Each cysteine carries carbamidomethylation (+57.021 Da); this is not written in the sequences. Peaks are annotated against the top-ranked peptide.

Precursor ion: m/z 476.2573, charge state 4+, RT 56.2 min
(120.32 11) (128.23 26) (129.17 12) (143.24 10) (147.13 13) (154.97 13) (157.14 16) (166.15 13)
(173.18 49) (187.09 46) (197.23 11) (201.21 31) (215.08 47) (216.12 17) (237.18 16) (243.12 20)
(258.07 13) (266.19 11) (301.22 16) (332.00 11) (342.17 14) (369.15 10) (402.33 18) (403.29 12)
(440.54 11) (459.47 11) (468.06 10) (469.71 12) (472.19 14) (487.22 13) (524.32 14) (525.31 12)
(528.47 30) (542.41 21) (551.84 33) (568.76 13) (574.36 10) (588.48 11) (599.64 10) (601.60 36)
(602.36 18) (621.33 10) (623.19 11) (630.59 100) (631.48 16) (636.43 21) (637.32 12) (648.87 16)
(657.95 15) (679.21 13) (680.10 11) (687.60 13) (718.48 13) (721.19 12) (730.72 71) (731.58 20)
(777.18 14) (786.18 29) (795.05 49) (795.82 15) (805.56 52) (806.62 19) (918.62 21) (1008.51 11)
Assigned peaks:
- 147.13: y1
- 402.33: y3
- 574.36: y5
- 718.48: y7
- 805.56: y8
- 918.62: y9
- 528.47: y10 2+
- 630.59: y12 2+
- 730.72: y14 2+
- 795.05: y15 2+
- 201.21: b2
- 173.18: a2
- 601.60: y11 2+ or y17 3+
- 621.33: b12 2+ or y12-H2O 2+
- 120.32: F immonium
- 806.62: y8 iso1
Peptide call: VTLESLGFHISGSGDRVK (confidence 0.99)
Mods: none
Chemical formula: C83H136N24O27
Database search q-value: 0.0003
Precursor neutral mass: 1901.000 Da
Residues whose order the peaks leave open: V1-T2, S5-L6, G7-F8, G12-S13, G14-D15, R16-V17

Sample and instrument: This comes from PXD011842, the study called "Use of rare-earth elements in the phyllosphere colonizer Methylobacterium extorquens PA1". The sample was obtained from Methylorubrum extorquens PA1. The proteins were cleaved with trypsin. MS2 spectra: HCD, acquired on Orbitrap Fusion. Fragment m/z values are accurate only to about 0.5.